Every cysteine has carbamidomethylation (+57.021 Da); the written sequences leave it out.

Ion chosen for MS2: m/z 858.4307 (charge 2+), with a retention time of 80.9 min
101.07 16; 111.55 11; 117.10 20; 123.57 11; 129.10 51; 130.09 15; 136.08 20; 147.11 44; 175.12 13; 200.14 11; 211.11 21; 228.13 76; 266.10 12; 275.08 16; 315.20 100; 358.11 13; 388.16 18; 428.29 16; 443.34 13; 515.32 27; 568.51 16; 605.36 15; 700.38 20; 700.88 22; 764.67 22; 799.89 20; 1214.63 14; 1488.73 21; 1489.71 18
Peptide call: VQCNTELNELSLPAK
How sure: strong, 90%
Not ruled out: none close
Elemental formula: C72H122N20O26S
Monoisotopic mass: 1714.8560 Da
Intensity explained: 65%
Bonds covered: 6 of 14
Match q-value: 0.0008
Protein: Protein TASOR 2 (Tasor2, Q5DTT3)
Location: 1486-1500
Measured neutral mass: 1714.847 Da
Residues whose order the peaks leave open: V1-Q2, N4-L10, P13-A14
Peak annotations:
- y3, 315.20
- b2, 228.13
- y1-H2O, 129.10
- y1, 147.11
- y5, 515.32
- y13, 1488.73
- b2-NH3, 211.11
- y14-H2O++, 799.89
- b3, 388.16
- int. CN, 275.08
- y4, 428.29
- immonium Q, 101.07
- y1-NH3, 130.09
- a2, 200.14

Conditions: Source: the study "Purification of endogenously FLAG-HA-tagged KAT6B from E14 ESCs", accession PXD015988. Taxonomy: Mus musculus. Conditions of this sample: strain: E14 embryonic stem cells; material: nuclear extract; genotype: endogenous N-terminal FLAG-HA-tagged Kat6b; treatment: FLAG affinity purification, bait KAT6B; extract: anti-FLAG pull-down eluate, in-gel trypsin digest. For digestion, trypsin was used. Instrument and fragmentation method: Orbitrap Fusion Lumos, HCD.